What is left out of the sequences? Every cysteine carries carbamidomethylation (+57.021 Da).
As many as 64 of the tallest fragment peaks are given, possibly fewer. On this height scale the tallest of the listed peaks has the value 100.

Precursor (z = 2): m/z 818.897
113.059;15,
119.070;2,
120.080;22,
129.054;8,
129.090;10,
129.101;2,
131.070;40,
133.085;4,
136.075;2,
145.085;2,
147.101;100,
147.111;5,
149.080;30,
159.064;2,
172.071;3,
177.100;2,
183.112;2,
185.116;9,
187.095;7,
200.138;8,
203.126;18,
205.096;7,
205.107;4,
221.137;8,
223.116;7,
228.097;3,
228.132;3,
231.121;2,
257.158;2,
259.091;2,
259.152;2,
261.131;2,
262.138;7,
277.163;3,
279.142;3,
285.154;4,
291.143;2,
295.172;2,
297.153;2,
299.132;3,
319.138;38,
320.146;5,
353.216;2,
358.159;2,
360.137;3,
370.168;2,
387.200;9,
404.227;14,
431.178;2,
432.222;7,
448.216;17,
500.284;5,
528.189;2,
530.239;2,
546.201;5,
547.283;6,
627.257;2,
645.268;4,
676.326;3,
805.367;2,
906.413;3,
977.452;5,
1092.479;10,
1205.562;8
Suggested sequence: FGNIIDATEEVWDK (99%)
Formula: C74H109N17O25 | Share of listed intensity explained: 33% | Backbone bonds with an ion: 12 of 13 | Organism: Sus scrofa | Cleavage: one end was not made by the enzyme | Order not shown by the fragments: F1-G2
Annotation:
imm F 120.08
y1-H2O 129.10
y1 147.11
a2 177.10
b2 205.10
y2 262.14
internal-GNI 285.15
a3 291.14
b3 319.14
internal-EEV 358.16
internal-TEE 360.14
a4 404.23
b4 432.22
y3 448.22
y4 547.28
y5 676.33
y6 805.37
y7 906.41
y8 977.45
y9 1092.48
y10 1205.56

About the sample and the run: Sample organism: Sus scrofa domesticus. Recorded for this sample: material: heart tissue (left ventricle); treatment: control (normobaric ventilation); extract: Triton X-100 insoluble pellet (myofilaments). Proteolytic enzyme: trypsin. Instrument: Q Exactive, HCD.